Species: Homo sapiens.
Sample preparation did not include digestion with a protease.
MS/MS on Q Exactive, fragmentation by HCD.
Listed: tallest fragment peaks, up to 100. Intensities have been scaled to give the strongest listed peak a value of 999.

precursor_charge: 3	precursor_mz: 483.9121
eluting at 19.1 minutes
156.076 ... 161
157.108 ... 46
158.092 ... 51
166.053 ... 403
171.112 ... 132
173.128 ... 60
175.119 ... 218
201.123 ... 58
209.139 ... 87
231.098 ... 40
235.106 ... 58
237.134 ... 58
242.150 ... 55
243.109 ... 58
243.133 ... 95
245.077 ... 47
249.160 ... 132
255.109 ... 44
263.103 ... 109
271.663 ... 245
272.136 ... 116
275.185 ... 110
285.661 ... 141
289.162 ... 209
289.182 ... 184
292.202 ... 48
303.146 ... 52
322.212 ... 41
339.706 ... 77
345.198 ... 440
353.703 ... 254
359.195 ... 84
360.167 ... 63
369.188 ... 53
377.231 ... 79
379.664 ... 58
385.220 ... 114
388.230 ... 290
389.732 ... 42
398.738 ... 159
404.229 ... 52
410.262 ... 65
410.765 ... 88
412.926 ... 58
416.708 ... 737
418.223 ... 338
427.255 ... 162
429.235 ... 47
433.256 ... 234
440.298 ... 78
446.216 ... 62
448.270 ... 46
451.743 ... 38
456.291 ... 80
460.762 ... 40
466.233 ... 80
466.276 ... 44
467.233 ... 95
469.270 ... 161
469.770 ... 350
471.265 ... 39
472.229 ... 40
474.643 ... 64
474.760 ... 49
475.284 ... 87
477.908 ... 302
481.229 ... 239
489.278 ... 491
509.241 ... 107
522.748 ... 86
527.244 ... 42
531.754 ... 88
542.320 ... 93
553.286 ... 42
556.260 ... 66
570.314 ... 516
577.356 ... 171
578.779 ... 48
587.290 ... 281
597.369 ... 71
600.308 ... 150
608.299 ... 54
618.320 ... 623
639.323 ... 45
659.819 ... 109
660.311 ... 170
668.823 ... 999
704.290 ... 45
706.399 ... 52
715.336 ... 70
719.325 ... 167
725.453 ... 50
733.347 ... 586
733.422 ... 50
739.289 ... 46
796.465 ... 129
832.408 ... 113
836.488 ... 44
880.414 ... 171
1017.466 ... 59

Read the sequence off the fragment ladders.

Precursor neutral mass is 1448.714 Da (m/z 483.9121, charge state 3+).

The y ions, taken from the C-terminus, build up from water plus a proton (19.018):
y1 175.119: +156.101 = R
y2 289.162: +114.043 = N
y3 388.230: +99.068 = V
y4 489.278: +101.048 = T
y5 618.320: +129.042 = E
y6 733.347: +115.027 = D
y7 880.414: +147.067 = F
y8 1017.466: +137.052 = H
MH+ exceeds the last y ion by 432.26, corresponding to residues not identified by this step

b series, reading in from the N-terminus, initial value a proton (1.007):
b ion 433.256: +432.249 = residues not identified by this step
b ion 570.314: +137.058 = H
b ion 832.408: +262.094 = a gap (could be D + F, or M + M, in either order)

That gives <gap 432.249>HFDETVNR; these steps do not settle the rest.

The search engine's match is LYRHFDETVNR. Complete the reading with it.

432.249 = LYR (calculated 432.249)
Peptide mass: 1448.716 Da (calculated).

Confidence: 0.99
Peak identities: y1-H2O = 157.11, y1-NH3 = 158.09, internal-TV-CO = 173.13, y1 = 175.12, internal-TV = 201.12, internal-ET = 231.10, internal-FD-CO = 235.11, internal-DE = 245.08, a2 = 249.16, internal-FD = 263.10, y2-NH3 = 272.14, b4²⁺ = 285.66, y2 = 289.16, b5²⁺ = 359.20, y3 = 388.23, b6²⁺ = 416.71, b3 = 433.26, y10³⁺ = 446.22, y4-H2O = 471.27, b7-H2O²⁺ = 472.23, p-H2O³⁺ = 477.91, b7²⁺ = 481.23, y4 = 489.28, y8²⁺ = 509.24, b8-H2O²⁺ = 522.75, b8²⁺ = 531.75, a4 = 542.32, b4-NH3 = 553.29, internal-RHFD = 556.26, b4 = 570.31, y9-NH3²⁺ = 578.78, y9²⁺ = 587.29, y5-H2O = 600.31, y5 = 618.32, y10-H2O²⁺ = 659.82, y10-NH3²⁺ = 660.31, y10²⁺ = 668.82, y6-H2O = 715.34, y6 = 733.35, b6 = 832.41, y7 = 880.41, y8 = 1017.47